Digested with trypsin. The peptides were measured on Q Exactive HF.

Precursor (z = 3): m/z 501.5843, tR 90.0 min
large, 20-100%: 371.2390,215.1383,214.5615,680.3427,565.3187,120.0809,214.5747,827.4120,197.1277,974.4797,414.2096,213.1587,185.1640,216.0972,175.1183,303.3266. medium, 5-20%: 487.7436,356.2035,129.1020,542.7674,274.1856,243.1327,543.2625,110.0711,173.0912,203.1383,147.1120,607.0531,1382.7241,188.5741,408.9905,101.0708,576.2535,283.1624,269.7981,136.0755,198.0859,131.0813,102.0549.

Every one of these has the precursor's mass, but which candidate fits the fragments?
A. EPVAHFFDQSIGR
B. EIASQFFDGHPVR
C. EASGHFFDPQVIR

Answer: B
Count the b and y ions that match: 1 for A, 11 for B and 1 for C.

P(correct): 99%
What each peak is:
101.0708 → imm(Q)
102.0549 → a1
110.0711 → imm(H)
120.0809 → imm(F)
175.1183 → y1
197.1277 → int(PV)
198.0859 → int(SQ-H2O)
215.1383 → a2
216.0972 → int(SQ)
243.1327 → b2
274.1856 → y2
283.1624 → y5^2
371.2390 → y3
414.2096 → y7^2
487.7436 → y8^2
542.7674 → y9-H2O^2
543.2625 → y9-NH3^2
565.3187 → y5
680.3427 → y6
827.4120 → y7
974.4797 → y8